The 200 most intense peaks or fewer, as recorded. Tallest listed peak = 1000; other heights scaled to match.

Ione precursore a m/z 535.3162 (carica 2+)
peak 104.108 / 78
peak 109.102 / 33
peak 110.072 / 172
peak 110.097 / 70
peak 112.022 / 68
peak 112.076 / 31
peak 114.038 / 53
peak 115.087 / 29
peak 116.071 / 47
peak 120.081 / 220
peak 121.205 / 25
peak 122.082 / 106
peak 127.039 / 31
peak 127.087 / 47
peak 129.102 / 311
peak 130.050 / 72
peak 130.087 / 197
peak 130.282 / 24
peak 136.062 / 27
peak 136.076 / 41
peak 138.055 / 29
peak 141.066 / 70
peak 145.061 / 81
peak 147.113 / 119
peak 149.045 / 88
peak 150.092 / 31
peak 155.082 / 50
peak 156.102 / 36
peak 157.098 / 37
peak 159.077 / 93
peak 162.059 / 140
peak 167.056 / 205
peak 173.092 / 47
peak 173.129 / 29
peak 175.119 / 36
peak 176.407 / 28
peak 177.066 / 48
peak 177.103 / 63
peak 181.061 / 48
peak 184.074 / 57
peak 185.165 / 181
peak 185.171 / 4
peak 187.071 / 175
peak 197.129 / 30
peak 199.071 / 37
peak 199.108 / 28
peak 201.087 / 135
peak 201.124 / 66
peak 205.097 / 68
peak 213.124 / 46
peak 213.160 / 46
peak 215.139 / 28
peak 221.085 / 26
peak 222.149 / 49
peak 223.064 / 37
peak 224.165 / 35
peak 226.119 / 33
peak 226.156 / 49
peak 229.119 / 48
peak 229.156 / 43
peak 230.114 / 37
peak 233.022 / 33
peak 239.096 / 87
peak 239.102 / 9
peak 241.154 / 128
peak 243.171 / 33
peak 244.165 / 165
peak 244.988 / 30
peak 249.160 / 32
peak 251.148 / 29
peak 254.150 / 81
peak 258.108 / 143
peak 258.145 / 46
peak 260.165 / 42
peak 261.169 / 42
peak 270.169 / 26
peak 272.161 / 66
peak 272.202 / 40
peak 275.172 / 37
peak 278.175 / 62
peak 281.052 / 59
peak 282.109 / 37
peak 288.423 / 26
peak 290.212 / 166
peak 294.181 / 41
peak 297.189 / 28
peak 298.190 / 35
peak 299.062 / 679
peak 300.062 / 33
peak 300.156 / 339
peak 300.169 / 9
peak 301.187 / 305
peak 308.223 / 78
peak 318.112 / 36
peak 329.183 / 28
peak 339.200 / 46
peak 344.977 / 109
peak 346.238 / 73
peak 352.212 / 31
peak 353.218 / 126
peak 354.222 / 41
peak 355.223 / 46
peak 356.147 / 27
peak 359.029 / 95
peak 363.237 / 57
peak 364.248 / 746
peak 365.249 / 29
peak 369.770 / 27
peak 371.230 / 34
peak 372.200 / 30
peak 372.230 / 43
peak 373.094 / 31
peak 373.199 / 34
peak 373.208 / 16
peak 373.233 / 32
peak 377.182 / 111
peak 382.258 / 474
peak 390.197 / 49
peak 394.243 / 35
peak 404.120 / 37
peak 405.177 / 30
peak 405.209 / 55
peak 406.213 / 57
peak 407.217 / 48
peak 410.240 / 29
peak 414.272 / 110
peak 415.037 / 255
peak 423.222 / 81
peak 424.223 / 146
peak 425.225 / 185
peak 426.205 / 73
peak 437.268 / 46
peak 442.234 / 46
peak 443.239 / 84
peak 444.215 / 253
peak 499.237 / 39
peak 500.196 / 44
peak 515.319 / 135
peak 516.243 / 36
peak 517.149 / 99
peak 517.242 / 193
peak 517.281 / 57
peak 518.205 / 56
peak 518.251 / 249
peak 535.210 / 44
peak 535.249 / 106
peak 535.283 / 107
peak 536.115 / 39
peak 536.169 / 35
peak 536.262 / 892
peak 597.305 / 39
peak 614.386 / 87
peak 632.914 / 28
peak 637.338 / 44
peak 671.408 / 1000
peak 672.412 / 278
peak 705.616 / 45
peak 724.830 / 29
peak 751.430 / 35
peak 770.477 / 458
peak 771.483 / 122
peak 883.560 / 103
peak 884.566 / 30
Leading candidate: ADLVGVTLGPK (firm, 99%)
Modified residues: none; Chemical formula: C48H84N12O15; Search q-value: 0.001; Observed mass: 1068.618 Da; Residues whose order the peaks leave open: A1-D2
Fragment annotation: y1-H2O (129.102) | y1-NH3 (130.087) | y1 (147.113) | a2 (159.077) | b2 (187.071) | y2-H2O (226.156) | y2 (244.165) | y5-H2O++ (249.160) | GVT internal (258.145) | a3 (272.161) | b3 (300.156) | y3 (301.187) | GVTL internal (371.230) | y4 (414.272) | y5 (515.319) | y6 (614.386) | y7 (671.408) | y7 isotope (672.412) | b8-H2O (751.430) | y8 (770.477) | y8 isotope (771.483) | y9 (883.560) | y9 isotope (884.566)

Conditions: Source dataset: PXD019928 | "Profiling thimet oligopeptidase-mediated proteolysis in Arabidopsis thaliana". Organism of origin: Arabidopsis thaliana. The sample: strain: Col-0; material: leaf (rosette); genotype: wild type; time: 6 weeks; extract: TCA/acetone extract, SCX peptide enrichment. Peptides were produced with trypsin as the protease. Recorded on Q Exactive HF-X.